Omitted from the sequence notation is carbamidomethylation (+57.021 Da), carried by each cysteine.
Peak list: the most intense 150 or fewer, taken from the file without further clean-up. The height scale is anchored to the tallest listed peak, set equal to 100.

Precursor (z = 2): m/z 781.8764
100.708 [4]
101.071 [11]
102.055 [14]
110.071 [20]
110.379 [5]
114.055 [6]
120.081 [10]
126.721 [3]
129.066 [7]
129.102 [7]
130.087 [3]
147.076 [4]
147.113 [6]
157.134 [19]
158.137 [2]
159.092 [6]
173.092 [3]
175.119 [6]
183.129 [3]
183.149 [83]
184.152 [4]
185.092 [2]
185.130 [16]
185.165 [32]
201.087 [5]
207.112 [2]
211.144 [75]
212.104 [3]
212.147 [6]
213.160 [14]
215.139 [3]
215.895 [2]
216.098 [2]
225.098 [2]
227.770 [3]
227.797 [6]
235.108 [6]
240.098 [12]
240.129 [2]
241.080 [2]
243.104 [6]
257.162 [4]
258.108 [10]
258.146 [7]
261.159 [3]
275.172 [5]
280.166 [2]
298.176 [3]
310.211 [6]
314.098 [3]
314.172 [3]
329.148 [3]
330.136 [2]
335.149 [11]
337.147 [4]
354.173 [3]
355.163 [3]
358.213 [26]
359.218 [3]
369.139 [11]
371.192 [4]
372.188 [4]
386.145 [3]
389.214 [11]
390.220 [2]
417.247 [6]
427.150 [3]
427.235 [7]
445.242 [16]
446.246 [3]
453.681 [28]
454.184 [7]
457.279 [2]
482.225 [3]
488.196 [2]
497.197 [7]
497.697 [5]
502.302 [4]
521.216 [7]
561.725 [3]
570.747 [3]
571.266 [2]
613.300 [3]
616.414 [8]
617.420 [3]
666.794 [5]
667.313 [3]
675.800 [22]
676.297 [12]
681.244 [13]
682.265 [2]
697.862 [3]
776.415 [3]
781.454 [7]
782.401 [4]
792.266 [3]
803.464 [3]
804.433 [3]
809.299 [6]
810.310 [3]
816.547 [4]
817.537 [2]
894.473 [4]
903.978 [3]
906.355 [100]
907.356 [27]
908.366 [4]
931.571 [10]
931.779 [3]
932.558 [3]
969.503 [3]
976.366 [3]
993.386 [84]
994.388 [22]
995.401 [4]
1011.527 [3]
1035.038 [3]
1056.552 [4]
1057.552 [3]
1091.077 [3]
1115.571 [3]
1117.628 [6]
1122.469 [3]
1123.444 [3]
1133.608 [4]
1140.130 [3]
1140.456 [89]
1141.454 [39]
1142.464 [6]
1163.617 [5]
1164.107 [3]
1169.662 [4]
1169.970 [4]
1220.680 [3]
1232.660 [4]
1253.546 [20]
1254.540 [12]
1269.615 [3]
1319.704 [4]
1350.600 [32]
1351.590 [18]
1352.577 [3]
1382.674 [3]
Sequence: VIPLFSPQCGECR
How sure: 99%
Mods: only the fixed ones | Molecular formula: C67H107N19O20S2 | Calculated mass: 1561.7381 Da | Error: +0.1 ppm | Backbone bonds with an ion: 10 of 12 | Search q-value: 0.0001 | Protein's organism: Mus musculus
Marked peaks:
y7: 906.355
y9: 1140.456
y8: 993.386
IP-CO internal: 183.149
IP internal: 211.144
y9 13C: 1141.454
y11: 1350.600
a2: 185.165
y7++: 453.681
y7 13C: 907.356
PLF internal: 358.213
y11++: 675.800
y8 13C: 994.388
y10: 1253.546
PLFS internal: 445.242
immonium E: 102.055
b2: 213.160
y5: 681.244
y11++ 13C: 676.297
y10 13C: 1254.540
y2: 335.149
immonium Q: 101.071
immonium F: 120.081
y4: 521.216
y8++: 497.197
y7++ 13C: 454.184
y6: 809.299
y1: 175.119
b3: 310.211
IP internal 13C: 212.147
FS internal: 235.108
y9 13C2: 1142.464
y11-H2O++: 666.794
y8++ 13C: 497.697
IP-CO internal 13C: 184.152
y7 13C2: 908.366
y8-NH3: 976.366
y9-H2O++: 561.725
LF internal: 261.159
PLFS internal 13C: 446.246
PLF internal 13C: 359.218
y6 13C: 810.310
y8-H2O++: 488.196
SP internal: 185.092
FS-CO internal: 207.112
Further peaks fit a co-eluting peptide: LAEQELIETSERVQLLHSQNTSLINQK/4 at m/z 781.17, with y1 147.113, b2 185.130, y2 275.172, b3 314.172, y3 389.214, y4 502.302, y7 803.464

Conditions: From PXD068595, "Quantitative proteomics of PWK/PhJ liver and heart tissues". The biological source of the sample is Mus musculus. Study of the PWK/PhJ mouse as a model of diet-induced steatohepatitis with cardiac dysfunction. Male and female mice housed at thermoneutral or room temperature were fed chow or Western diet, and liver and heart tissues were profiled by label-free proteomics. Conditions of this sample: strain: PWK/PhJ; material: heart. Digestion enzyme: trypsin. Fragmentation was carried out by HCD, with Orbitrap Exploris 480 as the instrument.